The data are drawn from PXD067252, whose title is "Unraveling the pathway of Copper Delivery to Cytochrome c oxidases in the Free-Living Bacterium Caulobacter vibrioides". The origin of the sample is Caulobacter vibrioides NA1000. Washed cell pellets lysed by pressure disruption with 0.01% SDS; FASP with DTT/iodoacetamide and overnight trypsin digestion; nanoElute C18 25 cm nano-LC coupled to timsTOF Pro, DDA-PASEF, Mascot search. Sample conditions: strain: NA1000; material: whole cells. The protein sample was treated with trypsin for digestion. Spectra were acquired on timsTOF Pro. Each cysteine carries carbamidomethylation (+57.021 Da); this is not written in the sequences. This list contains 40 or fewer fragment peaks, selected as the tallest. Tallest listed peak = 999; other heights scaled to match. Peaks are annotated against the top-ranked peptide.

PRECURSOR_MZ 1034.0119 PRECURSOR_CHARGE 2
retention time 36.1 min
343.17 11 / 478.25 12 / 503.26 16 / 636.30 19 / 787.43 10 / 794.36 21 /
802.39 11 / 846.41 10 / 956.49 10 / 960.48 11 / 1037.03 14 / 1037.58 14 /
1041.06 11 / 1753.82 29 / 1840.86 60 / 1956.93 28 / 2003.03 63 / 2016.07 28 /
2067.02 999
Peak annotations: 503.26 = y5 | 1753.82 = y17 | 1840.86 = y18 | 343.17 = y3-H2O | 2067.02 = prec
Possible sequences:
  ILSGPGM(+15.99)EDLHVDLAAAEGR (prob. 60%)